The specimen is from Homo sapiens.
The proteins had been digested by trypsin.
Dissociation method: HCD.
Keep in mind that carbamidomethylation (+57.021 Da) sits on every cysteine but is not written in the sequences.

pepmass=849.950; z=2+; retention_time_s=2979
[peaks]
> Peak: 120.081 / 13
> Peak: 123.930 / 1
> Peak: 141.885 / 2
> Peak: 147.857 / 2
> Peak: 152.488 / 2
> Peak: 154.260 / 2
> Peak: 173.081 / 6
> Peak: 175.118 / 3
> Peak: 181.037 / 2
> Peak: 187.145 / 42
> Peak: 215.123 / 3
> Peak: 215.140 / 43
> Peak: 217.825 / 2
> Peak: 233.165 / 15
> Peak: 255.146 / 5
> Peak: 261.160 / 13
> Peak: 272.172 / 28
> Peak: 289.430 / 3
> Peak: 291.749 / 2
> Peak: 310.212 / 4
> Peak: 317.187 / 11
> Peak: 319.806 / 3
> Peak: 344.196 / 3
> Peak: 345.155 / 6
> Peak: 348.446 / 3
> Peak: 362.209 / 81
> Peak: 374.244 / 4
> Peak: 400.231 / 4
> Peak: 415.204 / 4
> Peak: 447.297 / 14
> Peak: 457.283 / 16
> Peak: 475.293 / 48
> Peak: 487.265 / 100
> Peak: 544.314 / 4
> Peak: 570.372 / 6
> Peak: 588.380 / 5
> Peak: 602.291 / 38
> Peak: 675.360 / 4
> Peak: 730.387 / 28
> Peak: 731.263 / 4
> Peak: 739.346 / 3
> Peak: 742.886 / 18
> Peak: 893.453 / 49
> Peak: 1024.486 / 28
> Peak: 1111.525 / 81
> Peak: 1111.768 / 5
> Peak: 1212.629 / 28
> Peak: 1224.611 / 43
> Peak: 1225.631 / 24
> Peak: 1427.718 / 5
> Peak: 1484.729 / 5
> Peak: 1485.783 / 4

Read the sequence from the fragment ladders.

Neutral mass 1697.885 Da (precursor m/z 849.950, 2+).

The y ladder begins at 19.018 (water plus a proton) and is read from the C-terminus:
y1 175.118: +156.100 = R
y2 272.172: +97.054 = P
y3 400.231: +128.059 = Q
y4 487.265: +87.034 = S
y5 602.291: +115.026 = D
y6 730.387: +128.096 = K
y7 893.453: +163.066 = Y
y8 1024.486: +131.033 = M
y9 1111.525: +87.039 = S
y10 1224.611: +113.086 = L/I
From the final y ion to the whole peptide (MH+): 474.28 = unidentified residues

Stepping through the b ions from the N-terminus, beginning from a proton (1.007):
b2 215.140: +214.133 = possibly L/I + T
b3 362.209: +147.069 = F
b4 475.293: +113.084 = L/I
b5 588.380: +113.087 = L/I
b? 1212.629: +624.249 = unidentified residues
b? 1427.718: +215.089 = possibly N + T, or Q + S
(MH+ - H2O) less the final b ion: 253.16 = possibly P + R

So far the sequence reads {214.133}FLLSMYKDSQPR, with masses in place of the unread parts. Each L may be isoleucine.

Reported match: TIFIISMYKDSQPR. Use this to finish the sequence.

The gap of 214.133 is TI, calculated 214.132.
Total: 1697.881 Da calculated, 1697.885 Da from the precursor.

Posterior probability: 99%
Matched peaks:
175.118 y1
272.172 y2
400.231 y3
487.265 y4
602.291 y5
730.387 y6
893.453 y7
1024.486 y8
1111.525 y9
1224.611 y10
742.886 y12++
215.140 b2
362.209 b3
475.293 b4
588.380 b5
1212.629 b10
1427.718 b12
255.146 y2-NH3
344.196 b3-H2O
457.283 b4-H2O
570.372 b5-H2O
187.145 a2
447.297 a4
233.165 internal IF-CO
261.160 internal IF
374.244 internal IFI
120.081 imm. F